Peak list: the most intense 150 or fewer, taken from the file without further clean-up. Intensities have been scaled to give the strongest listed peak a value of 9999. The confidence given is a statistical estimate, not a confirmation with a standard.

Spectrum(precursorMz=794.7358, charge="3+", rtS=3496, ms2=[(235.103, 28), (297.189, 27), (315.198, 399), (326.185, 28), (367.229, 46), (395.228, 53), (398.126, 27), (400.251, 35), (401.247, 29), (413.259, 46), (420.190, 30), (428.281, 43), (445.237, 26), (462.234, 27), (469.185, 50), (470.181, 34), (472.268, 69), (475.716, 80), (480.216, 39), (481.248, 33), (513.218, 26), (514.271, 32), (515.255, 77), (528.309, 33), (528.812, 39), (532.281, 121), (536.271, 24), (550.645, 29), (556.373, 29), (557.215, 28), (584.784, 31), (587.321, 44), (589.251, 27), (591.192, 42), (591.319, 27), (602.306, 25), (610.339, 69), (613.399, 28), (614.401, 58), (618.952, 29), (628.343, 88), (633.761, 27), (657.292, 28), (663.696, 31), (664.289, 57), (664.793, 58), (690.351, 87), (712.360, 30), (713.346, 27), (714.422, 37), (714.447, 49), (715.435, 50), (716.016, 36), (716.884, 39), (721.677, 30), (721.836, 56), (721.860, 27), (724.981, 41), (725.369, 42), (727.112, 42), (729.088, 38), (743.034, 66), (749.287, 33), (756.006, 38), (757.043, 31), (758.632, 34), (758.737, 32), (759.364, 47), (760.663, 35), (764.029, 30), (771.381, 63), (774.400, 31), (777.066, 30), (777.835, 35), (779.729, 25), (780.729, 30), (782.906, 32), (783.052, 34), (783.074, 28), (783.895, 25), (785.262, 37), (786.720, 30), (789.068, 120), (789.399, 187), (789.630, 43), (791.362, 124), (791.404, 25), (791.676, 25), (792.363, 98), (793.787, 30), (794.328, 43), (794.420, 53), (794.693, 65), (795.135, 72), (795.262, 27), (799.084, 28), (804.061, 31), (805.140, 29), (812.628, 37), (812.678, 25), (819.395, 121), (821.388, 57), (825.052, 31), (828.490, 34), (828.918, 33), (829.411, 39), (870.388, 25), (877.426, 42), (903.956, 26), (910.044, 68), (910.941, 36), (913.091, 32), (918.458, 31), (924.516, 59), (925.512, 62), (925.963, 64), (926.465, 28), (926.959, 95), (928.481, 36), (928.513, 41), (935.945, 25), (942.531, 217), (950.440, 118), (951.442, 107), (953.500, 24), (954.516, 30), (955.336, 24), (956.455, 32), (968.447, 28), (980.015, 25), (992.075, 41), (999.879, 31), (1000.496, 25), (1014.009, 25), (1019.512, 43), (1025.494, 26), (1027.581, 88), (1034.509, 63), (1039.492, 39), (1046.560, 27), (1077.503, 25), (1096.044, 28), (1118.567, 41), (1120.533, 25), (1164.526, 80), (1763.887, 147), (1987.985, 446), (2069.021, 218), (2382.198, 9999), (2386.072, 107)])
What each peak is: y3 (315.198), y4 (428.281), y5 (556.373), y6 (613.399), y7 (714.447), y8 (828.490), y9 (942.531), y10++ (528.309), y13++ (716.884), y16 (1763.887), y17++ (925.963), y18 (1987.985), b4 (395.228), b5 (532.281), b7 (690.351), b8 (819.395), b9 (950.440), b9++ (475.716), b11 (1164.526), b12++ (664.289), b19++ (1034.509), b21++ (1118.567), y3-H2O (297.189), y9-H2O (924.516), y9-NH3 (925.512), b5-H2O (514.271), b5-NH3 (515.255), b19-H2O++ (1025.494), a4 (367.229), a8 (791.404), precursor-NH3+++ (789.068), precursor (2382.198), y10++ isotope (528.812), b12++ isotope (664.793), precursor-NH3+++ isotope (789.399), y17++ isotope (926.465), b9 isotope (951.442)
Candidate: [Gln->pyro-Glu]-QVAIHSAEMVDYLNNTGKIPAK
Match confidence: high
Modifications: cyclisation to pyroglutamate on the N-terminus
Elemental formula: C105H168N28O33S
Precursor mass error: -8.1 ppm
Cleavages seen: 16 of 21
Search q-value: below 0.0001
Precursor neutral mass: 2381.186 Da

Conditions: Proteins were digested with trypsin.